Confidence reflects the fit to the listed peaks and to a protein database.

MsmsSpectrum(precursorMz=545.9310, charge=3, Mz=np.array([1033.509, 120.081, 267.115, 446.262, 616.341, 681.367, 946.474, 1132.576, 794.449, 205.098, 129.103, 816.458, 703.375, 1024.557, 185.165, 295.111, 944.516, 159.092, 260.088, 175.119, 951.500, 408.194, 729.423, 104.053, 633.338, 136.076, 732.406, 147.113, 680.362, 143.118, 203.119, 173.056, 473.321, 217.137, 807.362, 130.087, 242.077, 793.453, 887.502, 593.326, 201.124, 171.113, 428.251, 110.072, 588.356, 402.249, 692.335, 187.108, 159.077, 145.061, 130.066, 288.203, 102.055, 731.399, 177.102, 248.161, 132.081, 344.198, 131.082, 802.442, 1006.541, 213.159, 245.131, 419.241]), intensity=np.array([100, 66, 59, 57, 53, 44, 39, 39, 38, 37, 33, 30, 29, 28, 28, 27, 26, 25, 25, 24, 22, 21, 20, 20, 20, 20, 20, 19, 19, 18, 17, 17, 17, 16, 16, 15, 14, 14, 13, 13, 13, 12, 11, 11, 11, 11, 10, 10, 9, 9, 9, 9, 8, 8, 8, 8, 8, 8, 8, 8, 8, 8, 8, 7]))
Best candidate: DGSMIVSGWDDGKLR (prob. 99%)
Modified residues: none
Chemical formula: C69H110N20O24S
Calculated mass: 1634.7723 Da
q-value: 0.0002
Protein match: Cilia- and flagella-associated protein 52 (Tb11.02.5550, Q384Q0)
Protein positions: 380-394
Measured neutral mass: 1634.771 Da
Order not fixed by the main ion series: D1-G2, M4-I5, G8-W9, G12-K13
Identified fragments:
y1	175.119
y2	288.203
y4	473.321
y6	703.375
y8	946.474
y9	1033.509
y10	1132.576
b2	173.056
b3	260.088
b3-H2O	242.077
a2	145.061
immonium M	104.053
immonium W	159.092

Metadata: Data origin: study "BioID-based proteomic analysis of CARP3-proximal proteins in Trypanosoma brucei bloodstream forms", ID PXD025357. The origin of the sample is Trypanosoma brucei. Sample details: material: cells; time: bloodstream form. Proteins were subjected to digestion with trypsin. Spectra from Q Exactive. These are deconvoluted peaks, so an ion of higher charge, the precursor included, can appear at its 1+ m/z.